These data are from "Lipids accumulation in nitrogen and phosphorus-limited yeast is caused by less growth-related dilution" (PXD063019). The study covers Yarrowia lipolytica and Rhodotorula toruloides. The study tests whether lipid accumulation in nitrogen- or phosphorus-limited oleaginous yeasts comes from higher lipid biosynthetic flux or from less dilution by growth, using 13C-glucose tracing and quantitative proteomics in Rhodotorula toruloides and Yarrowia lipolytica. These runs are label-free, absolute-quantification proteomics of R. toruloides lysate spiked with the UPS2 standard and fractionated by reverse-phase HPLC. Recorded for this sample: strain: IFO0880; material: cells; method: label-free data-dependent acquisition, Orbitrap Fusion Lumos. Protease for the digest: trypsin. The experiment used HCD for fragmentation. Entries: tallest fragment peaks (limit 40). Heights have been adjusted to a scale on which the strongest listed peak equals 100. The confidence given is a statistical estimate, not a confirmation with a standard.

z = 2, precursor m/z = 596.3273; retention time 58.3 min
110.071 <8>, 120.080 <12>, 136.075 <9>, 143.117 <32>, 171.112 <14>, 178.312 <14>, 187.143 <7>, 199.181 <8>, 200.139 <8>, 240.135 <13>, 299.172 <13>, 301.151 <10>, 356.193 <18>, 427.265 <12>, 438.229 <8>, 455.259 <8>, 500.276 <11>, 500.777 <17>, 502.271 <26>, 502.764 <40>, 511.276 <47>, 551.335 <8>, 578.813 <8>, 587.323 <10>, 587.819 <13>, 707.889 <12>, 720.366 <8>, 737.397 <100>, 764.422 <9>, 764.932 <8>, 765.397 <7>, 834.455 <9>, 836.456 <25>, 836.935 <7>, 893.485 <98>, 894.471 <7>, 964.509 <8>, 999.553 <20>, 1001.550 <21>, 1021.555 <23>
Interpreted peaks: imm. F = 120.080; a2 = 143.117; b2 = 171.112; b3 = 299.172; b4 = 356.193; a5 = 427.265; b5-NH3 = 438.229; b5 = 455.259; y9-H2O++ = 502.271; y9-NH3++ = 502.764; y9++ = 511.276; y4 = 551.335; prec-H2O++ = 587.323; prec-NH3++ = 587.819; y6-NH3 = 720.366; y6 = 737.397; y7 = 836.456; y8 = 893.485; y9 = 1021.555
Best hit: GLQGVGETFRK
Chance of being right: 99%
Explained intensity: 70% | Cleavages seen: 5 of 10 | Termini: one end was not made by the enzyme | Order not shown by the fragments: G1-L2, G6-E7, T8-K11